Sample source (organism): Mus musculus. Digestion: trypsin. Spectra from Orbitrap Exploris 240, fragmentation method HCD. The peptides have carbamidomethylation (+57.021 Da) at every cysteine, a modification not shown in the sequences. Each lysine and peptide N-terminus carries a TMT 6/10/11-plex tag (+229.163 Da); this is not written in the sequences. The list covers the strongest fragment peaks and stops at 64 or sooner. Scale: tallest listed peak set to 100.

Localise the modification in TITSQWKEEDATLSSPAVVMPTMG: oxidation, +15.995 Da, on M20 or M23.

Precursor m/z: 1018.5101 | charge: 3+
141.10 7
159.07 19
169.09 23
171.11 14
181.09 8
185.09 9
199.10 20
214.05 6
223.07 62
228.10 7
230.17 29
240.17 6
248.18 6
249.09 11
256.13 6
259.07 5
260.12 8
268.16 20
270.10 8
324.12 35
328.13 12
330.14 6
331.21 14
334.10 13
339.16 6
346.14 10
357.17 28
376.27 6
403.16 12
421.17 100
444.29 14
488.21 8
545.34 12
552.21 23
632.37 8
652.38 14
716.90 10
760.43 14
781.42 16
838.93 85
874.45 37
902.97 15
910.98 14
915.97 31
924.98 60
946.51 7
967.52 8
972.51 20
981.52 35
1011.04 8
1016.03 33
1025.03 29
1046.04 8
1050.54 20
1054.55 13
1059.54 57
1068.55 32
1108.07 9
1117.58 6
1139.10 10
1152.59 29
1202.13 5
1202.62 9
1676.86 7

Localized to M23: TITSQWKEEDATLSSPAVVMPTM[+15.9949]G. It is M23, and not M20, that fits y2 at 223.07, y3 at 324.12 and y4 at 421.17.

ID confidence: 0.99
Interpreted peaks: [(223.07, "y2"), (324.12, "y3"), (421.17, "y4"), (552.21, "y5"), (331.21, "b1"), (444.29, "b2"), (545.34, "b3"), (632.37, "b4"), (760.43, "b5"), (946.51, "b6"), (652.38, "b7(2+)"), (716.90, "b8(2+)"), (781.42, "b9(2+)"), (1676.86, "b10"), (838.93, "b10(2+)"), (874.45, "b11(2+)"), (924.98, "b12(2+)"), (981.52, "b13(2+)"), (1025.03, "b14(2+)"), (1068.55, "b15(2+)"), (1152.59, "b17(2+)"), (1202.13, "b18(2+)"), (159.07, "y2-CH4SO"), (260.12, "y3-CH4SO"), (357.17, "y4-CH4SO"), (403.16, "y4-H2O"), (488.21, "y5-CH4SO"), (915.97, "b12-H2O(2+)"), (972.51, "b13-H2O(2+)"), (1016.03, "b14-H2O(2+)"), (1059.54, "b15-H2O(2+)"), (1108.07, "b16-H2O(2+)"), (141.10, "internal PA-CO"), (169.09, "internal PA"), (171.11, "internal AV"), (181.09, "internal PT-H2O"), (185.09, "internal SP"), (199.10, "internal PT"), (249.09, "internal TM[+15.9949]"), (256.13, "internal SPA"), (268.16, "internal PAV"), (328.13, "internal PTM[+15.9949]-H2O"), (330.14, "internal MPT"), (346.14, "internal PTM[+15.9949]"), (230.17, "tag ion"), (1202.62, "b18(2+) isotope")]